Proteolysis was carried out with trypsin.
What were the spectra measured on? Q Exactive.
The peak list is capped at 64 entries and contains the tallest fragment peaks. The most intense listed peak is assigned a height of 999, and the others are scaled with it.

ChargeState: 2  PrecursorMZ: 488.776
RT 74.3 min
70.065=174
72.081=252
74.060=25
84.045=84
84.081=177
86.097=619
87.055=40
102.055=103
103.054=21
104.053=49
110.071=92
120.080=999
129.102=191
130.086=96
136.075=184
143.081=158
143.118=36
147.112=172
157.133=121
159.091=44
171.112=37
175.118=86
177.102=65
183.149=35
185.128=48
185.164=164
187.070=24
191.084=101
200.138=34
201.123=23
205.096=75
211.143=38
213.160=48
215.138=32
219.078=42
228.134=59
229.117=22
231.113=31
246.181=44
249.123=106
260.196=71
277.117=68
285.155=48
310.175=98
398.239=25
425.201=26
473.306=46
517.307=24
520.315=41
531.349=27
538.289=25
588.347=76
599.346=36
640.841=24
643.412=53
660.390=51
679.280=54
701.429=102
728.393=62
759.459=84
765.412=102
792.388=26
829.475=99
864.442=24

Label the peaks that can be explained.
147.11 is y1 +K, 246.18 is y2 +V, 473.31 is y4 +NI, 643.41 is y6 +GI, 829.48 is y8 +GE, 205.10 is b2 +FG, 129.10 is y1-H2O, 130.09 is y1-NH3, 177.10 is a2, 143.12 is int(GI-CO), 171.11 is int(GI), 185.16 is int(IV-CO), 187.07 is int(GE), 200.14 is int(IN-CO), 213.16 is int(IV), 228.13 is int(IN), 285.16 is int(GIN), 398.24 is int(GINI), 72.08 is V immonium, 84.05 is E-H2O immonium, 84.08 is K-NH3 immonium, 86.10 is L/I immonium, 87.06 is N immonium, 102.06 is E immonium, 120.08 is F immonium

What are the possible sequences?
FGEGINIVK, 99%

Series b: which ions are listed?
b2.

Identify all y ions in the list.
y1, y2, y4, y6 and y8.